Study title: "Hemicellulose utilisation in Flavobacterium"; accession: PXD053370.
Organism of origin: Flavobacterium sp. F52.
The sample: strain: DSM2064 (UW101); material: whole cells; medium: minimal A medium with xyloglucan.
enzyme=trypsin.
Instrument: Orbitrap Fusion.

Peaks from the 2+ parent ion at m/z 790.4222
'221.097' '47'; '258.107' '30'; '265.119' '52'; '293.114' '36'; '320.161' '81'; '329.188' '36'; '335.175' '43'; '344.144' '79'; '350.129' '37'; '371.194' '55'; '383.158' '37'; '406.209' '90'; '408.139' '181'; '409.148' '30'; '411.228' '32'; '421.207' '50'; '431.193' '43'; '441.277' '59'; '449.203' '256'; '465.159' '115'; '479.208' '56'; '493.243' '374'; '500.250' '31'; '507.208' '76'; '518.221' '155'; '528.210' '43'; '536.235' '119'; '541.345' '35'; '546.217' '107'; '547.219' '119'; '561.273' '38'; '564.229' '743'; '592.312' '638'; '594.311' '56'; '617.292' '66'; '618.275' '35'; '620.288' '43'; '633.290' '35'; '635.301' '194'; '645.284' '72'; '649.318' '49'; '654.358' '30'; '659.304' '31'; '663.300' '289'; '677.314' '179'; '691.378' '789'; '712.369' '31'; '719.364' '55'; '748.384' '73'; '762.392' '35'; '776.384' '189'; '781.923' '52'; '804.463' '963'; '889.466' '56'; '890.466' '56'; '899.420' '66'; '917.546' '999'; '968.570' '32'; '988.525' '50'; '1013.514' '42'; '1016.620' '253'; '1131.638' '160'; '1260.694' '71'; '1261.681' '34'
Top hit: VGYEDVILVVSAMGK, probability 99%
Formula: C71H118N16O22S | Precursor mass error: -1.8 ppm | Precursor neutral mass: 1578.830 Da
Labelled peaks:
'221.097' '47' ?; '258.107' '30' ?; '265.119' '52' int. YE-CO; '293.114' '36' int. YE; '320.161' '81' b3; '329.188' '36' ?; '335.175' '43' y3; '344.144' '79' int. EDV; '350.129' '37' ?; '371.194' '55' ?; '383.158' '37' ?; '406.209' '90' y4; '408.139' '181' int. YED; '409.148' '30' ?; '411.228' '32' ?; '421.207' '50' a4; '431.193' '43' b4-H2O; '441.277' '59' ?; '449.203' '256' b4; '465.159' '115' int. GYED; '479.208' '56' ?; '493.243' '374' y5; '500.250' '31' ?; '507.208' '76' int. YEDV; '518.221' '155' ?; '528.210' '43' ?; '536.235' '119' a5; '541.345' '35' ?; '546.217' '107' b5-H2O; '547.219' '119' ?; '561.273' '38' ?; '564.229' '743' b5; '592.312' '638' y6; '594.311' '56' ?; '617.292' '66' ?; '618.275' '35' ?; '620.288' '43' ?; '633.290' '35' ?; '635.301' '194' a6; '645.284' '72' b6-H2O; '649.318' '49' ?; '654.358' '30' ?; '659.304' '31' ?; '663.300' '289' b6; '677.314' '179' ?; '691.378' '789' y7; '712.369' '31' y13++; '719.364' '55' ?; '748.384' '73' a7; '762.392' '35' ?; '776.384' '189' b7; '781.923' '52' precursor-NH3++; '804.463' '963' y8; '889.466' '56' b8; '890.466' '56' b8 iso1; '899.420' '66' ?; '917.546' '999' y9; '968.570' '32' ?; '988.525' '50' b9; '1013.514' '42' ?; '1016.620' '253' y10; '1131.638' '160' y11; '1260.694' '71' y12; '1261.681' '34' ?